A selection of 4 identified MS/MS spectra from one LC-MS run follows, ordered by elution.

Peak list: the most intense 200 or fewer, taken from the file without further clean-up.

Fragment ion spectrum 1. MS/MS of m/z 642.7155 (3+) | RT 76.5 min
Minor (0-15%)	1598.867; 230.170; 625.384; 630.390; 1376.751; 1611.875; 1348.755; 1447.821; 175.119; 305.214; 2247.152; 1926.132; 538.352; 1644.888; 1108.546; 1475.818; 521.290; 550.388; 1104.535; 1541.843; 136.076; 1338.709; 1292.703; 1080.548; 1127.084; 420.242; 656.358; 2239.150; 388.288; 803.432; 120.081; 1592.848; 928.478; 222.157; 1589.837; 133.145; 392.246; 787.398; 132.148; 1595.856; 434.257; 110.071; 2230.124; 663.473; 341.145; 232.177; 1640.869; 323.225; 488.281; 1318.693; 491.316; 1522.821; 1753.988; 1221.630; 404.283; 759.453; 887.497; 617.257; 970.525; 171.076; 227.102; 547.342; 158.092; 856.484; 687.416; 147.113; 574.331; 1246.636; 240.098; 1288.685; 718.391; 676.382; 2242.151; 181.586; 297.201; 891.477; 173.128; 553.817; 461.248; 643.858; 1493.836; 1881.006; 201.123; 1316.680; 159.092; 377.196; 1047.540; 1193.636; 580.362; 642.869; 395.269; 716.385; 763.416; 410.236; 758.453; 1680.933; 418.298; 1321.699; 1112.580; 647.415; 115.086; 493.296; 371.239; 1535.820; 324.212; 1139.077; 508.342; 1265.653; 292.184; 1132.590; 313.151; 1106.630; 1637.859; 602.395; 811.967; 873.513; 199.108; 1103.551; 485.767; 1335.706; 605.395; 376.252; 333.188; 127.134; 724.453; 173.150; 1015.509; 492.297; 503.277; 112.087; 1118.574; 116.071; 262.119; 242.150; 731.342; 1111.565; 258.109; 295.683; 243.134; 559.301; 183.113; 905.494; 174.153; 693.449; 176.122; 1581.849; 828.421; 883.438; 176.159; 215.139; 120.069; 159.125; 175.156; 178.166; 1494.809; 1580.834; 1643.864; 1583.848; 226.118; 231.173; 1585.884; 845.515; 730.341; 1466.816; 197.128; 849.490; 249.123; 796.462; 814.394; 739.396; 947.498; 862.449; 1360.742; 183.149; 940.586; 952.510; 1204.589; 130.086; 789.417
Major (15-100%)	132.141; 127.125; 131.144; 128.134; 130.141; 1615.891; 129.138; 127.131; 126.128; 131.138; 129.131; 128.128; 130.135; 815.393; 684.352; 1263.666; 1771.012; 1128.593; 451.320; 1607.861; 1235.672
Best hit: [TMTpro]-SVRPENFELVK[TMTpro]
P(correct): 95%
Lower-ranked matches: none in contention
Mods: a TMTpro tag on the N-terminus and a TMTpro tag on K11
Chemical formula: C75[13C]14H146N18[15N]4O24
Error: +0.8 ppm
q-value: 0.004
Neutral mass: 1925.125 Da
Peak labels: [(132.141, "reporter ion"), (127.125, "reporter ion"), (131.144, "reporter ion"), (128.134, "reporter ion"), (130.141, "reporter ion"), (129.138, "reporter ion"), (127.131, "reporter ion"), (126.128, "reporter ion"), (131.138, "reporter ion"), (129.131, "reporter ion"), (128.128, "reporter ion"), (130.135, "reporter ion"), (1263.666, "b8"), (451.320, "y1"), (1235.672, "a8"), (630.390, "b3-NH3"), (1376.751, "b9"), (1348.755, "a9"), (1447.821, "a10"), (305.214, "intact tag"), (1926.132, "parent"), (1475.818, "b10"), (550.388, "y2"), (120.081, "imm F"), (133.145, "reporter ion"), (392.246, "b1"), (132.148, "reporter ion"), (663.473, "y3"), (491.316, "b2"), (970.525, "b6-NH3"), (856.484, "b5-NH3"), (1246.636, "b8-NH3"), (647.415, "b3"), (324.212, "b3 2+"), (873.513, "b5"), (485.767, "b6-NH3 2+"), (127.134, "reporter ion"), (112.087, "imm R-NH3"), (559.301, "b7-NH3 2+"), (845.515, "a5")]
Likely co-fragmented peptide: [TMTpro]-ERQEAEEAK[TMTpro]EALLQASR, 4+, precursor 642.36. Ions: y1 175.119, y3 333.188, y4 461.248, y5 574.331, y6 687.416, y7 758.453, y8 887.497, b6 1047.540

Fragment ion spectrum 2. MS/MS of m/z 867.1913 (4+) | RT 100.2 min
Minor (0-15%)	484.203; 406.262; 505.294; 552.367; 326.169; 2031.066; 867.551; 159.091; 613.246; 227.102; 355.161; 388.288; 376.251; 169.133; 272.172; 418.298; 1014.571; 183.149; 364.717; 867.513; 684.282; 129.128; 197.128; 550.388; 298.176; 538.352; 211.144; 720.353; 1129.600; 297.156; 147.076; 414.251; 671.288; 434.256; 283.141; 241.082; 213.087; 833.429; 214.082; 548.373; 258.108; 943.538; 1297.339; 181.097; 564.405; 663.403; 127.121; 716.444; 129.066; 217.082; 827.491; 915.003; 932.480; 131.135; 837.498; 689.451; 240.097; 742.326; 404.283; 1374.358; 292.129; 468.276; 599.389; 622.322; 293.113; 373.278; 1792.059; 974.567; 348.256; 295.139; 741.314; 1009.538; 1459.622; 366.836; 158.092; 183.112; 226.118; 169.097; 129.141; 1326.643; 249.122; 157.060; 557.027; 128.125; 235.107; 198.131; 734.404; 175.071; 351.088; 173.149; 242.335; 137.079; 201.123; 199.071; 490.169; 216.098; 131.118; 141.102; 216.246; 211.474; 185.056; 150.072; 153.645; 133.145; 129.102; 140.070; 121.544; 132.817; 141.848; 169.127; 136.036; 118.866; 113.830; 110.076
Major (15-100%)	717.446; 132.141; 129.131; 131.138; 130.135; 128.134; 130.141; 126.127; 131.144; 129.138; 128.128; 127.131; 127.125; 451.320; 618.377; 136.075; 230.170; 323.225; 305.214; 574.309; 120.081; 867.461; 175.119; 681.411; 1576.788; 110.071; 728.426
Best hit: [TMTpro]-AELVPEQEEAMLPVEESEAAGDGVETK[TMTpro]
P(correct): 90%
Lower-ranked matches: none in contention
Mods: a TMTpro tag on the N-terminus and a TMTpro tag on K27
Chemical formula: C136[13C]14H243N31[15N]4O55S
Error: -0.1 ppm
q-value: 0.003
Neutral mass: 3464.736 Da
Peak labels: [(717.446, "b4"), (132.141, "reporter ion"), (129.131, "reporter ion"), (131.138, "reporter ion"), (130.135, "reporter ion"), (128.134, "reporter ion"), (130.141, "reporter ion"), (126.127, "reporter ion"), (131.144, "reporter ion"), (129.138, "reporter ion"), (128.128, "reporter ion"), (127.131, "reporter ion"), (127.125, "reporter ion"), (451.320, "y1"), (618.377, "b3"), (305.214, "intact tag"), (681.411, "y3"), (484.203, "internal PEQE"), (505.294, "b2"), (552.367, "y2"), (326.169, "internal VPE"), (613.246, "internal PEQEE"), (355.161, "internal PEQ"), (376.251, "b1"), (684.282, "internal PEQEEA"), (129.128, "reporter ion"), (671.288, "internal PVEESE"), (943.538, "b6"), (663.403, "y3-H2O"), (127.121, "reporter ion"), (131.135, "reporter ion"), (837.498, "y5"), (689.451, "a4"), (348.256, "a1"), (129.141, "reporter ion"), (128.125, "reporter ion"), (133.145, "reporter ion")]

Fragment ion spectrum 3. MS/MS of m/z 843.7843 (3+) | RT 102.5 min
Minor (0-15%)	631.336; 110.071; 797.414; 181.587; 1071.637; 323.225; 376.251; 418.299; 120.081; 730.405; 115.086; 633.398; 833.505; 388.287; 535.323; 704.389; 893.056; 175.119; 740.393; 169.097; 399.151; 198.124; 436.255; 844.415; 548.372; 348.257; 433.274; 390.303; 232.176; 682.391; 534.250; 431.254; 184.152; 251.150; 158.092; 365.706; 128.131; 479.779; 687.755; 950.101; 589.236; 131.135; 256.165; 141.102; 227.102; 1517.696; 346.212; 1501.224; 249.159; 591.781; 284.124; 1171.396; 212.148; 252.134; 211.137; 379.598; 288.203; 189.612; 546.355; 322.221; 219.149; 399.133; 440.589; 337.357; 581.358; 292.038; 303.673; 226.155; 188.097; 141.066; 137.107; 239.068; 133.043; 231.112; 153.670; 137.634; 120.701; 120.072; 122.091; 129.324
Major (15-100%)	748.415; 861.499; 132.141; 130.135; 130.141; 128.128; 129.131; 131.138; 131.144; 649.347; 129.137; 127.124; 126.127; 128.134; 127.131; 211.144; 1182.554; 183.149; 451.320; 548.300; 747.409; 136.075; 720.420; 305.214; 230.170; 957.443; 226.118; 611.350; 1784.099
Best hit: [TMTpro]-AGDTVIPLYIPQC[Carbamidomethyl]GEC[Carbamidomethyl]K[TMTpro]
P(correct): 99%
Lower-ranked matches: none in contention
Mods: a TMTpro tag on the N-terminus, carbamidomethylation on C13, carbamidomethylation on C16 and a TMTpro tag on K17
Chemical formula: C99[13C]14H183N23[15N]4O33S2
Error: +1.8 ppm
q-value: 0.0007
Neutral mass: 2528.331 Da
Peak labels: [(748.415, "b5"), (861.499, "b6"), (132.141, "reporter ion"), (130.135, "reporter ion"), (130.141, "reporter ion"), (128.128, "reporter ion"), (129.131, "reporter ion"), (131.138, "reporter ion"), (131.144, "reporter ion"), (649.347, "b4"), (129.137, "reporter ion"), (127.124, "reporter ion"), (126.127, "reporter ion"), (128.134, "reporter ion"), (127.131, "reporter ion"), (211.144, "internal IP"), (1182.554, "y7"), (183.149, "internal IP-CO"), (451.320, "y1"), (548.300, "b3"), (136.075, "imm Y"), (720.420, "a5"), (305.214, "intact tag"), (957.443, "y5"), (226.118, "internal PQ"), (611.350, "y2"), (631.336, "b4-H2O"), (797.414, "y4"), (1071.637, "b8"), (376.251, "b1"), (730.405, "b5-H2O"), (833.505, "a6"), (740.393, "y3"), (198.124, "internal PQ-CO"), (348.257, "a1"), (433.274, "b2"), (534.250, "y6-H2O 2+"), (184.152, "internal IP-CO M+1"), (128.131, "reporter ion"), (131.135, "reporter ion"), (591.781, "y7 2+"), (212.148, "internal IP M+1"), (133.043, "imm C(cam)")]

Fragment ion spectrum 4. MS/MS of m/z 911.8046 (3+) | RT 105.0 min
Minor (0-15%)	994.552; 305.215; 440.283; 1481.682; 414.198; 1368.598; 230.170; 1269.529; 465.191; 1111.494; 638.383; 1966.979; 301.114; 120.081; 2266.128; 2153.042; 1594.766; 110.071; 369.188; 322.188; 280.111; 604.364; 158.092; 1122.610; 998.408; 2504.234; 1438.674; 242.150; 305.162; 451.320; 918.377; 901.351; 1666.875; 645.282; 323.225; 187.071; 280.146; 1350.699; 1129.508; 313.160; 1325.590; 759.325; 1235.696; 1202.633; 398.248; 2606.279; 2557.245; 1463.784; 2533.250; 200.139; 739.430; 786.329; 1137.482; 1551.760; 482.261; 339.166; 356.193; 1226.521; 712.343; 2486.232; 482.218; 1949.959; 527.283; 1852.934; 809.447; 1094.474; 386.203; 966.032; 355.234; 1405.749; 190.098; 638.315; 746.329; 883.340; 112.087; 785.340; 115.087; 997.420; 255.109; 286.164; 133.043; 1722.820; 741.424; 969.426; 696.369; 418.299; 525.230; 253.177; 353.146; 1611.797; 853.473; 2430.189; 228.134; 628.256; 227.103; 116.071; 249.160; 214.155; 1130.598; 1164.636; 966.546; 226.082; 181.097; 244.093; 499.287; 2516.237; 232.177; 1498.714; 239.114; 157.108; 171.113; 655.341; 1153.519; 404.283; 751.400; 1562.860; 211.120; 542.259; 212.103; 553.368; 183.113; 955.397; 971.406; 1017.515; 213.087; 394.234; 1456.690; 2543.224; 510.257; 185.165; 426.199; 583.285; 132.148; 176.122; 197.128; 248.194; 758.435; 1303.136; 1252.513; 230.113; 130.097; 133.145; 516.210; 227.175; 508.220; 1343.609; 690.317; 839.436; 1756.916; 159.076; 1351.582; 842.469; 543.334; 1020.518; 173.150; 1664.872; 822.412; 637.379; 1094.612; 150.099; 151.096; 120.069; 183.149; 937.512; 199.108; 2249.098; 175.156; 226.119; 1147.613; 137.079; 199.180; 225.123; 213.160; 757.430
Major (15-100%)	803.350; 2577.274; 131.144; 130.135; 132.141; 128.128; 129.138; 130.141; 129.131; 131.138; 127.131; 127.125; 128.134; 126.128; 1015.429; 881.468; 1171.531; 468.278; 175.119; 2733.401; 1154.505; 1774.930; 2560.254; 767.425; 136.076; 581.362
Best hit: [TMTpro]-YIGENLQLLVDRPDGTYC[Carbamidomethyl]FR
P(correct): 99%
Lower-ranked matches: none in contention
Mods: a TMTpro tag on the N-terminus and carbamidomethylation on C18
Chemical formula: C116[13C]7H190N30[15N]2O36S
Error: +0.1 ppm
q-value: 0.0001
Neutral mass: 2732.392 Da
Peak labels: [(803.350, "y6"), (131.144, "reporter ion"), (130.135, "reporter ion"), (132.141, "reporter ion"), (128.128, "reporter ion"), (129.138, "reporter ion"), (130.141, "reporter ion"), (129.131, "reporter ion"), (131.138, "reporter ion"), (127.131, "reporter ion"), (127.125, "reporter ion"), (128.134, "reporter ion"), (126.128, "reporter ion"), (1015.429, "y8"), (881.468, "b5"), (1171.531, "y9"), (468.278, "b1"), (175.119, "y1"), (2733.401, "parent"), (1154.505, "y9-NH3"), (767.425, "b4"), (136.076, "imm Y"), (581.362, "b2"), (994.552, "b6"), (305.215, "intact tag"), (440.283, "a1"), (1481.682, "y12-NH3"), (414.198, "internal IGEN"), (1368.598, "y11-NH3"), (1269.529, "y10-NH3"), (465.191, "y3-NH3"), (638.383, "b3"), (1966.979, "y16"), (301.114, "internal GEN"), (120.081, "imm F"), (2266.128, "y19"), (2153.042, "y18"), (1594.766, "y13-NH3"), (369.188, "internal DRP"), (322.188, "y2"), (158.092, "y1-NH3"), (1122.610, "b7"), (998.408, "y8-NH3"), (242.150, "internal LQ"), (305.162, "y2-NH3"), (918.377, "y7"), (901.351, "y7-NH3"), (645.282, "y4"), (187.071, "internal GE"), (1235.696, "b8"), (200.139, "internal NL-CO"), (739.430, "a4"), (786.329, "y6-NH3"), (356.193, "internal NLQ"), (482.218, "y3"), (1949.959, "y16-NH3"), (1852.934, "y15"), (966.032, "b14 2+"), (355.234, "internal LQL"), (746.329, "y5"), (112.087, "imm R-NH3"), (785.340, "y6-H2O"), (997.420, "y8-H2O"), (133.043, "imm C(cam)"), (1722.820, "y14-NH3"), (1611.797, "y13"), (853.473, "a5"), (228.134, "internal NL"), (628.256, "y4-NH3"), (214.155, "internal LQ-CO"), (226.082, "internal EN-H2O"), (244.093, "internal EN"), (1498.714, "y12"), (157.108, "y1-H2O"), (171.113, "internal IG"), (1153.519, "y9-H2O"), (553.368, "a2"), (213.087, "internal PD"), (185.165, "internal LV-CO"), (132.148, "reporter ion"), (176.122, "y1 M+1"), (133.145, "reporter ion"), (227.175, "internal LL"), (508.220, "y8 2+"), (159.076, "internal GT"), (1094.612, "a7"), (2249.098, "y19-NH3"), (137.079, "imm Y M+1"), (199.180, "internal LL-CO"), (213.160, "internal LV")]

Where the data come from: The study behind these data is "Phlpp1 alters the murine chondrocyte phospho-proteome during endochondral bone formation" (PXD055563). The material is from Mus musculus. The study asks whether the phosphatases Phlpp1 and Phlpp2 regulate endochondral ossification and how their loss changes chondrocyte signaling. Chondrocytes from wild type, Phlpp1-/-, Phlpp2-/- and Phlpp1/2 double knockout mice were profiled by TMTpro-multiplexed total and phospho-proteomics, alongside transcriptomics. Cell lysis in SDS/TEAB, S-trap trypsin digestion, TMTpro labelling, basic pH fractionation into 12 concatenated fractions; part analysed as total proteome, rest Fe-NTA phosphopeptide enriched; nanoLC C18 120 min gradient, Orbitrap Eclipse DDA. Sample details: material: chondrocytes; extract: total protein (unenriched); fraction: 08. Digested with trypsin.